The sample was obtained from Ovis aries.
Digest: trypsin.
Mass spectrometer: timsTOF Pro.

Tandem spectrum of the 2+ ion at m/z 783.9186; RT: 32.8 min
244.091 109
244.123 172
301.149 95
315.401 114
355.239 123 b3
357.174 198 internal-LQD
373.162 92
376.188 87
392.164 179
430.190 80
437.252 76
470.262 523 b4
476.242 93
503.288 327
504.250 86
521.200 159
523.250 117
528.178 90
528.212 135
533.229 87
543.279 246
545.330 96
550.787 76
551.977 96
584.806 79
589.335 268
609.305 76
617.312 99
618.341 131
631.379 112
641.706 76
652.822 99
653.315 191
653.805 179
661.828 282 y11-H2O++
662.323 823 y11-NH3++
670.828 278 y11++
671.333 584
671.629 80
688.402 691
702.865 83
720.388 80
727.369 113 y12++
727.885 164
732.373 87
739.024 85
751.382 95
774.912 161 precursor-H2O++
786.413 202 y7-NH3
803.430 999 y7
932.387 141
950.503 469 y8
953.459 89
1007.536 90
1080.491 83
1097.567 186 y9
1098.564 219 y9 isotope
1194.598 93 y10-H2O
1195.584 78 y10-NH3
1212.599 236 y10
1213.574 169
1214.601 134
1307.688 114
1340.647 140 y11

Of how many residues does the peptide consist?
Its length is 13 residues.

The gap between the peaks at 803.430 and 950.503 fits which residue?
A difference of 147.073 is observed; it matches phenylalanine (F), residue mass 147.068.

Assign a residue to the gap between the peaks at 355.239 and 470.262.
The difference is 115.023, which corresponds to aspartate (D), residue mass 115.027.

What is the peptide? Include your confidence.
{"LLQDFFSGKELNR": "firm"}

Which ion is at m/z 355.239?
At m/z 355.239 the ion is b3, which denotes the first 3 residues (LLQ), charge 1+.

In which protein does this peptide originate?
Uncharacterized protein (JEQ12_017490, A0A836D128), residues 178 to 190.

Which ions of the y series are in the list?
y7, y8, y9, y10, y11 and y12.